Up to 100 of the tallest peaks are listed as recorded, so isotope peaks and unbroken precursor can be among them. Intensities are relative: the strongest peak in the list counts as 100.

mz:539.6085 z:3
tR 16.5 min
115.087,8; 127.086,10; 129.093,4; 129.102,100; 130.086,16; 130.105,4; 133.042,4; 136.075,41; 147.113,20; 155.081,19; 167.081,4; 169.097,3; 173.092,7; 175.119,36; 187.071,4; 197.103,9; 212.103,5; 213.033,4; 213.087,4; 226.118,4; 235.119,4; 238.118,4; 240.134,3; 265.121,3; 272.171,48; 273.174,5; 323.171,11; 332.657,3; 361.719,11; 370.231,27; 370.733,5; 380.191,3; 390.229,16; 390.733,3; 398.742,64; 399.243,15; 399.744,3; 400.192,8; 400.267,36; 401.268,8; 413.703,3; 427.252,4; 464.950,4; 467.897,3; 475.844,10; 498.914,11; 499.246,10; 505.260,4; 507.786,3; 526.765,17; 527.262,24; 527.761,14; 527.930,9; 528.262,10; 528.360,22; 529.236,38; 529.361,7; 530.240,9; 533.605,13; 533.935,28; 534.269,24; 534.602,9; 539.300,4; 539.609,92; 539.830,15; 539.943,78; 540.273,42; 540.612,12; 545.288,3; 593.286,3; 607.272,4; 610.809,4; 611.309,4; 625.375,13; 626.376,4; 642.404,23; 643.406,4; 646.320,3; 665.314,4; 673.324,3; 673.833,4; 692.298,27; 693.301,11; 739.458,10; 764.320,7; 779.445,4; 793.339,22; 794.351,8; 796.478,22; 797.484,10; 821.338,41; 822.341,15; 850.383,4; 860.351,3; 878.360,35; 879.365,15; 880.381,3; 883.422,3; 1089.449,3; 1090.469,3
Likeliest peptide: [Carbamidomethyl]-GREEYEGPNKKPR
Match probability: 65%
Fragment ions: 127.09 = internal GP-CO; 136.08 = immonium Y; 155.08 = internal GP; 175.12 = y1; 187.07 = internal EG; 212.10 = internal PN; 265.12 = b4++; 272.17 = y2; 273.17 = y2 isotope; 361.72 = y6-NH3++; 370.23 = y6++; 370.73 = y6++ isotope; 390.23 = y7-NH3++; 390.73 = y7-NH3++ isotope; 398.74 = y7++; 399.24 = y7++ isotope; 399.74 = y7++ 2nd isotope; 400.19 = b3; 400.27 = y3; 401.27 = y3 isotope; 528.36 = y4; 529.24 = b4; 529.36 = y4 isotope; 530.24 = b4 isotope; 533.61 = prec-H2O+++; 533.94 = prec-NH3+++; 534.27 = prec-NH3+++ isotope; 534.60 = prec-NH3+++ 2nd isotope; 539.61 = prec+++; 539.94 = prec+++ isotope; 540.27 = prec+++ 2nd isotope; 540.61 = prec+++ 3rd isotope; 625.38 = y5-NH3; 626.38 = y5-NH3 isotope; 642.40 = y5; 643.41 = y5 isotope; 673.32 = b11++; 673.83 = y11++; 692.30 = b5; 693.30 = b5 isotope; 739.46 = y6; 779.45 = y7-NH3; 796.48 = y7; 797.48 = y7 isotope; 821.34 = b6; 822.34 = b6 isotope; 860.35 = b7-H2O; 878.36 = b7; 879.37 = b7 isotope; 1089.45 = b9

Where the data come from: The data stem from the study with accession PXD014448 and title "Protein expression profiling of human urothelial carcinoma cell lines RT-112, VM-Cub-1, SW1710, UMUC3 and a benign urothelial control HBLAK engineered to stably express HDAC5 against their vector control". Origin (species): Homo sapiens. Experimental condition: strain: RT-112; material: cultured cells; genotype: HDAC5 overexpression (lentiviral); health: urothelial carcinoma; medium: DMEM GlutaMAX with 10% fetal calf serum. The digesting enzyme was trypsin. Fragmentation was carried out by HCD, with Q Exactive as the instrument.